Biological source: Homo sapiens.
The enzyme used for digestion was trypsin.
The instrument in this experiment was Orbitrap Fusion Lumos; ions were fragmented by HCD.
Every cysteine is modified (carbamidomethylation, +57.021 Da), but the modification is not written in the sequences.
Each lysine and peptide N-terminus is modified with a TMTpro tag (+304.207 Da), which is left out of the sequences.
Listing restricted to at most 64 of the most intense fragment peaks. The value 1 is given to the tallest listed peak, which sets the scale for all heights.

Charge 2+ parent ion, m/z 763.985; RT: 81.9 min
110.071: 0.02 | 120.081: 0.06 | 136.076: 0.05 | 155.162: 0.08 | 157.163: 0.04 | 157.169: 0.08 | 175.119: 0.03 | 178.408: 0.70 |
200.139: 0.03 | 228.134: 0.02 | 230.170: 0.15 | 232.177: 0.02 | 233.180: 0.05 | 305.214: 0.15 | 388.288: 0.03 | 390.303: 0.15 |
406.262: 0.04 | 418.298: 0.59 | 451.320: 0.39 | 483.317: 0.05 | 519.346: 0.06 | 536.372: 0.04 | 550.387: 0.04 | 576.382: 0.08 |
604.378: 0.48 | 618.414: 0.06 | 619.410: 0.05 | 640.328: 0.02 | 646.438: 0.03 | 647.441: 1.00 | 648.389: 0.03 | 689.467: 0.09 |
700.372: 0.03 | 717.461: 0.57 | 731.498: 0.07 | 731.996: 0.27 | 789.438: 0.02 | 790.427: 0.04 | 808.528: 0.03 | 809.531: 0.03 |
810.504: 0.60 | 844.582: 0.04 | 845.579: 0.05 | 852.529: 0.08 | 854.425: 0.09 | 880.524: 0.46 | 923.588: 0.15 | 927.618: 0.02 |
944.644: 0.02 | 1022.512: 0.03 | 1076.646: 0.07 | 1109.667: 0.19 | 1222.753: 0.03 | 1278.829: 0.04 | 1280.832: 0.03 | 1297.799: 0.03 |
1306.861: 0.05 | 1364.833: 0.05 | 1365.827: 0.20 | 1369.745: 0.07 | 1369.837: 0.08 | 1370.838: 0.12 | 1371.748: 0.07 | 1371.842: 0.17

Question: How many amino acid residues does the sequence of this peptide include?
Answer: The peptide has 7 residues.

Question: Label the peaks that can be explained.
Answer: 451.32 y1, 550.39 y2, 647.44 y3, 810.50 y4, 923.59 y5, 1109.67 y6, 418.30 b1, 604.38 b2, 717.46 b3, 880.52 b4, 1076.65 b6, 390.30 a1, 576.38 a2, 689.47 a3, 852.53 a4, 136.08 immonium Y, 305.21 tag ion

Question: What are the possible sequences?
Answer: LWIYPVK - near certain, 99%

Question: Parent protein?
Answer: Mitochondrial amidoxime reducing component 2 (MTARC2, Q969Z3), residues 60 to 66; number of other genes with the same peptide: 1.

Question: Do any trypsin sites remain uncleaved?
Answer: The peptide contains none.

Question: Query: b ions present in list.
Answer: b1, b2, b3, b4 and b6.

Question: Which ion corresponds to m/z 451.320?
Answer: The signal at m/z 451.320 is annotated y1: the last residue (K), charge 1+.